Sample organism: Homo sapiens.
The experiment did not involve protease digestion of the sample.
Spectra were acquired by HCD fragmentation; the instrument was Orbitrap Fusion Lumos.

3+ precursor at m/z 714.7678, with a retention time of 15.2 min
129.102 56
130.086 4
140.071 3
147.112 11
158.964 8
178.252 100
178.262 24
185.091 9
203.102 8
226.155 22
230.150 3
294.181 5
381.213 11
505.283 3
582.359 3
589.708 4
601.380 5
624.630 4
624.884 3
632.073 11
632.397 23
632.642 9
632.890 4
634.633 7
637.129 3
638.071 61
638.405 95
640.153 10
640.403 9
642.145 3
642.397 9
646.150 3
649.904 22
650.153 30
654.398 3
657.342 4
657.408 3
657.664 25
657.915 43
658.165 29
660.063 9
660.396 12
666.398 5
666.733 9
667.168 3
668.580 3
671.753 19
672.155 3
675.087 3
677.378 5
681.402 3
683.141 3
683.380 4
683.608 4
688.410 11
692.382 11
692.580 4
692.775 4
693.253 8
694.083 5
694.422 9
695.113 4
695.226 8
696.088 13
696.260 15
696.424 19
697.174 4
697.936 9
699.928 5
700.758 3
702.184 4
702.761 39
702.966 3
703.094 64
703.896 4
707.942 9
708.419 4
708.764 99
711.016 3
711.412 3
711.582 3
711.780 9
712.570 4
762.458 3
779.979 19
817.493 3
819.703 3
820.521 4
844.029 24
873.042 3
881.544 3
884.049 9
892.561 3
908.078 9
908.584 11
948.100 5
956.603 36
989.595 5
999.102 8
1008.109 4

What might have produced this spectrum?
ETPKKKKKRFSFKKSFK [confident]

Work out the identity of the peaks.
y_1 (147.112), y_2 (294.181), y_3 (381.213), y_12++ (779.979), y_13++ (844.029), y_14++ (908.078), y_15++ (956.603), y_15+++ (638.071), y_16+++ (671.753), b_13++ (817.493), b_14++ (881.544), y_1-H2O (129.102), y_1-NH3 (130.086), b_6-H2O (694.422), b_16-H2O++ (989.595), a_2 (203.102), p-H2O+++ (708.764), y_15+++ isotope (638.405), y_14++ isotope (908.584)